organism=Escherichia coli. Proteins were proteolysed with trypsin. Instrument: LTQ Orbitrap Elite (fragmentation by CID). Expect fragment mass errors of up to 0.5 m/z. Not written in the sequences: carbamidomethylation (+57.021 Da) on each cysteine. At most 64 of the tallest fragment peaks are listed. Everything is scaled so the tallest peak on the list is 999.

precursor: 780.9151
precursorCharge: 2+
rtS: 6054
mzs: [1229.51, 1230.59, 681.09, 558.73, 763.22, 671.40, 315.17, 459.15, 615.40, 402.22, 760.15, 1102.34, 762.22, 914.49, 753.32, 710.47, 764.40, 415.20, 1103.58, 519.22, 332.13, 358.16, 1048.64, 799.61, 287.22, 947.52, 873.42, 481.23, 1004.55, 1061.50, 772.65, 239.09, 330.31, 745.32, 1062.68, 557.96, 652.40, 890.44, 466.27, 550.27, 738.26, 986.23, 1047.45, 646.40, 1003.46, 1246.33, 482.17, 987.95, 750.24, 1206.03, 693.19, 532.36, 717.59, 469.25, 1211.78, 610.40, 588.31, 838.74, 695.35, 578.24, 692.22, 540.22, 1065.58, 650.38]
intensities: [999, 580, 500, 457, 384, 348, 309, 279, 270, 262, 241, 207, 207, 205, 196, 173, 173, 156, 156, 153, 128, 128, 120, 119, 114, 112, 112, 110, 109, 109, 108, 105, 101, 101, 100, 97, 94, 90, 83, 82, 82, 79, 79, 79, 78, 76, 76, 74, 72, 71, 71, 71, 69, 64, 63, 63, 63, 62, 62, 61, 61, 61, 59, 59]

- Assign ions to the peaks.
  315.17 is y3; 402.22 is y4; 459.15 is y5; 671.40 is y7; 947.52 is y9; 1061.50 is y10; 1229.51 is y12; 615.40 is y12²⁺; 681.09 is y13²⁺; 745.32 is y14²⁺; 332.13 is b3; 890.44 is b8; 1003.46 is b9; 1102.34 is b10; 540.22 is y6-H2O; 1211.78 is y12-H2O; 760.15 is b7-NH3; 873.42 is b8-NH3; 1230.59 is y12 isotope

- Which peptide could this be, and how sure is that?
  AEMPANYLIVGSPAK
ID confidence: near certain

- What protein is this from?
  Phenylacetic acid degradation protein PaaY (paaY, P77181), residues 125 to 139.

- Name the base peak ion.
  m/z 1229.51 is labelled y12, which refers to the last 12 residues (PANYLIVGSPAK), charge 1+.

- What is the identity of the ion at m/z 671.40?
  The ion y7 accounts for m/z 671.40: the last 7 residues (IVGSPAK), charge 1+.